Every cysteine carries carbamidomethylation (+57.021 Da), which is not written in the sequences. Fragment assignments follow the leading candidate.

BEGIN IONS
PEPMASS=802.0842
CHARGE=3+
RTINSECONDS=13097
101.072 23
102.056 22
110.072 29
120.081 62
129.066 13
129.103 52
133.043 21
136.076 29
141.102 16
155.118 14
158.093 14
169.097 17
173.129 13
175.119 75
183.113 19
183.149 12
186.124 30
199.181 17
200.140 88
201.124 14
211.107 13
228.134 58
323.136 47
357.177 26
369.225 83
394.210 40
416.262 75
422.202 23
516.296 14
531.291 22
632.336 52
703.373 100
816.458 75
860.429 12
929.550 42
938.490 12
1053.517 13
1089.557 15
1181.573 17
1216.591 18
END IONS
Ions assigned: 101.072: Imm-Q, 102.056: Imm-E, 120.081: Imm-F, 133.043: Imm-C(cam), 158.093: y1-NH3, 175.119: y1, 200.140: a2, 211.107: b2-NH3, 228.134: b2, 357.177: b3, 416.262: y4, 531.291: y5, 632.336: y6, 703.373: y7, 816.458: y8, 929.550: y9, 1216.591: b10
Putative peptide: NLEQFARLEDCVLLATDVAAR, probability 0.99
Modified residues: only the fixed ones; Precursor mass error: +3.8 ppm; Explained intensity: 59%; Precursor neutral mass: 2403.231 Da

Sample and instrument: Sample: Homo sapiens. Sample conditions: material: peripheral blood mononuclear cells; treatment: inflammatory stimulation; extract: nuclear proteins; method: Q Exactive LC-MS/MS. Protease: trypsin. Fragmented using HCD.